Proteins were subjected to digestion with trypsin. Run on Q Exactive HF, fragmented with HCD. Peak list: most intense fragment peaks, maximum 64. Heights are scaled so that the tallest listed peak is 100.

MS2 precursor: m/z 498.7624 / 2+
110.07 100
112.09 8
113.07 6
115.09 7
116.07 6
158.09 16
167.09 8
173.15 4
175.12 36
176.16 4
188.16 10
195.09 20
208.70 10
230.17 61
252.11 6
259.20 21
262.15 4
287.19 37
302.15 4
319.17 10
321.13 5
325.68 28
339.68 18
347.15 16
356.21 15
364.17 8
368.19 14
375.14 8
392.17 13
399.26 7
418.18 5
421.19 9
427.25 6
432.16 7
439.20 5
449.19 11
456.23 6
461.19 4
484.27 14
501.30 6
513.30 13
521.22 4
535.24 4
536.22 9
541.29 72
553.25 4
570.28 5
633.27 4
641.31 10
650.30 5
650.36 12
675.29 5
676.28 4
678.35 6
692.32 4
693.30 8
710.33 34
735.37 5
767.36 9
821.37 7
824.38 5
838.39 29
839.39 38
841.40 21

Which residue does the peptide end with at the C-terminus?
Arginine, R.

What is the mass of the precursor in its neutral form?
Using (m/z − 1.00728) × 2, the mass is 995.510 Da.

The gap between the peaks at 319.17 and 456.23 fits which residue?
The residue matching the gap of 137.06 is histidine (H), residue mass 137.06.

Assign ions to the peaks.
175.12 (y1 +R), 262.15 (y2 +S), 319.17 (y3 +G), 456.23 (y4 +H), 570.28 (y6 +GG), 641.31 (y7 +A), 710.33 (y8 +S(-18.01)), 287.19 (b1 +(+229.16)-G), 356.21 (b2 +S(-18.01)), 427.25 (b3 +A), 484.27 (b4 +G), 541.29 (b5 +G), 678.35 (b6 +H), 339.68 (b6^2), 735.37 (b7 +G), 368.19 (b7^2), 158.09 (y1-NH3), 302.15 (y3-NH3), 439.20 (y4-NH3), 553.25 (y6-NH3), 692.32 (y8-H2O), 693.30 (y8-NH3), 259.20 (a1), 399.26 (a3), 513.30 (a5), 650.36 (a6), 167.09 (int(GH-CO)), 195.09 (int(GH)), 252.11 (int(GGH)), 110.07 (immonium H), 112.09 (immonium R-NH3), 230.17 (whole tag)

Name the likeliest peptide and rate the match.
1) (+229.16)-GS(-18.01)AGGHGSR - strong, 90%